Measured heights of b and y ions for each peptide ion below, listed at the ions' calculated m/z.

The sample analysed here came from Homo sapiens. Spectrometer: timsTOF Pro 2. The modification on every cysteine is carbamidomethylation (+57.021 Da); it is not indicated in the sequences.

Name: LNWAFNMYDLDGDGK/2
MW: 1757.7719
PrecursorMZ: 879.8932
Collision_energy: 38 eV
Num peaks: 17
228.134 100 b2
376.183 31 y4
414.214 67 b3
485.251 76 b4
491.210 49 y5
632.319 34 b5
719.321 95 y7
746.362 69 b6
877.403 38 b7
882.384 61 y8
1013.424 22 y9
1040.466 22 b8
1127.467 46 y10
1274.536 68 y11
1345.573 34 y12
1531.652 26 y13
1645.695 48 y14

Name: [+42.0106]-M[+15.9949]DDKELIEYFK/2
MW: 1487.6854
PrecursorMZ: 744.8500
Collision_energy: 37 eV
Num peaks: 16
294.181 63 y2
420.107 21 b3
457.245 48 y3
548.202 45 b4
586.287 100 y4
677.245 43 b5
699.371 34 y5
790.329 33 b6
812.455 65 y6
903.413 53 b7
941.498 51 y7
1032.455 60 b8
1069.593 40 y8
1195.519 60 b9
1299.647 10 y10
1342.587 26 b10

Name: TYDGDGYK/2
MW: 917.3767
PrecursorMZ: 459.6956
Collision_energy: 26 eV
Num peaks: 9
265.118 9 b2
310.176 11 y2
367.198 7 y3
380.145 8 b3
482.225 7 y4
539.246 23 y5
552.194 8 b5
654.273 100 y6
817.336 28 y7

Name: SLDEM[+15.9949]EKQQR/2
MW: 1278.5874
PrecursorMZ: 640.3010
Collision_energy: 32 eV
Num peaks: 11
303.178 68 y2
316.150 74 b3
445.193 100 b4
559.331 61 y4
592.228 75 b5
688.374 78 y5
835.409 18 y6
964.452 58 y7
977.424 31 b8
1079.479 89 y8
1105.483 49 b9